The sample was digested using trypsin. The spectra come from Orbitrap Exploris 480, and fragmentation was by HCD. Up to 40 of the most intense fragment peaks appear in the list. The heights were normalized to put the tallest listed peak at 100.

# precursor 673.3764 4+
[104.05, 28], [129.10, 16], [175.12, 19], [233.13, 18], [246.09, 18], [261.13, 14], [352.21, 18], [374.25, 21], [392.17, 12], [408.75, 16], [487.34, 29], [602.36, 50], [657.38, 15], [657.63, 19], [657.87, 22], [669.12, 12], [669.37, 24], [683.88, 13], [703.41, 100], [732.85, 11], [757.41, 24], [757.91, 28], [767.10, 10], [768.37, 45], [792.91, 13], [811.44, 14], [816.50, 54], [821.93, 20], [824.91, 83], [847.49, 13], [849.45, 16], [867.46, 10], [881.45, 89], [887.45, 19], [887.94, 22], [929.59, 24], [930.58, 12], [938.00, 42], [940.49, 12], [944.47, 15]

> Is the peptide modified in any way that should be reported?
Yes, the peptide bears oxidation on M1.

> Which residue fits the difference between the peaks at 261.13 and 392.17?
The separation is 131.04, consistent with methionine (M) at residue mass 131.04.

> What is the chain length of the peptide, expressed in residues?
23 amino acid residues.

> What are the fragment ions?
175.12 is y1 +R; 374.25 is y3 +AK; 487.34 is y4 +L; 602.36 is y5 +D; 703.41 is y6 +T; 352.21 is y6^2; 816.50 is y7 +L; 408.75 is y7^2; 929.59 is y8 +L; 767.10 is y20^3; 261.13 is b2 +M(+15.99)L; 392.17 is b3 +M; 732.85 is b12^2; 768.37 is b13^2 +A; 824.91 is b14^2 +L; 881.45 is b15^2 +L; 938.00 is b16^2 +L; 233.13 is a2; 669.12 is p-17^4; 104.05 is Imm-M; 669.37 is p-17^4 isotope

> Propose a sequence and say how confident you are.
M(+15.99)LMTKDDLTRDQALLLLTDLAKR, 95%; else MLM(+15.99)TKDDLTRDQALLLLTDLAKR, 5%
Positional isomers that this scan does not fully resolve.

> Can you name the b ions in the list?
b2, b3, b12, b13, b14, b15 and b16.